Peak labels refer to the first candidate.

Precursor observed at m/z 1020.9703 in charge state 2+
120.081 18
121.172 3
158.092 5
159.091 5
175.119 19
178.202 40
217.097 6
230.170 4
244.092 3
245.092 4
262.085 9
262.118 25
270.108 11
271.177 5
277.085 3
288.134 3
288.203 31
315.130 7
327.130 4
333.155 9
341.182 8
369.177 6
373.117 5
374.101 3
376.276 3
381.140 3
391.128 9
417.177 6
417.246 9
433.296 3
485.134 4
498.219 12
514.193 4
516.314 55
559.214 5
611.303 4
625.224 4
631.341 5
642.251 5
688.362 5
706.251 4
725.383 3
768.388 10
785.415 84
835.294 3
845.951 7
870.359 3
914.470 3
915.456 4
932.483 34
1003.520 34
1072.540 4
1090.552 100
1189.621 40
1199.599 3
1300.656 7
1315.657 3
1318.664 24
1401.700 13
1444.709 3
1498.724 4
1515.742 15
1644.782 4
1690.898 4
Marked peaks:
175.12  y1
288.20  y2
417.25  y3
516.31  y4
631.34  y5
688.36  y6
785.42  y7
932.48  y8
1003.52  y9
1090.55  y10
1189.62  y11
1318.66  y12
262.12  b2
333.16  b3
158.09  y1-NH3
271.18  y2-NH3
768.39  y7-NH3
914.47  y8-H2O
915.46  y8-NH3
1072.54  y10-H2O
1300.66  y12-H2O
1401.70  y13-CH4SO
1515.74  y14-CH4SO
1644.78  y15-CH4SO
245.09  b2-NH3
559.21  b5-NH3
706.25  b6-NH3
835.29  b7-NH3
244.09  int. EN
262.09  int. NM[+15.9949]
270.11  int. PGD
277.09  int. M[+15.9949]E
315.13  int. NAE
369.18  int. PGDV
373.12  int. ENM[+15.9949]-H2O
391.13  int. ENM[+15.9949]
417.18  int. FPGD
498.22  int. PGDVE
611.30  int. PGDVEI
120.08  immonium F
Putative peptide: FNAENM[+15.9949]EVSAFPGDVEIR
Chance of being right: 99%
Modifications: oxidation on M6 | Calculated mass: 2039.9259 Da | Error: +0.1 ppm | Bonds covered: 14 of 17 | Protein match: Xylulose kinase (Xylb, Q3TNA1) | Location: 407-424 | Organism: Mus musculus | Precursor neutral mass: 2039.926 Da

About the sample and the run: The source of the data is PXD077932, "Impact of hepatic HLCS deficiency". Biological source: Mus musculus. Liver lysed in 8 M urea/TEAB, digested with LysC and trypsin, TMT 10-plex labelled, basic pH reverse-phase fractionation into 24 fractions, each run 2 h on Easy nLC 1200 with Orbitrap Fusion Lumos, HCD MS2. Sample conditions: run type: fraction series; material: liver; genotype: Hlcs floxed; time: 24 h fasted; tmt mix: eGFP-injected control and iCre-injected Hlcs liver knockout; fraction: 2. Proteolytic enzyme: trypsin. Fragmentation: HCD; instrument: Orbitrap Fusion Lumos.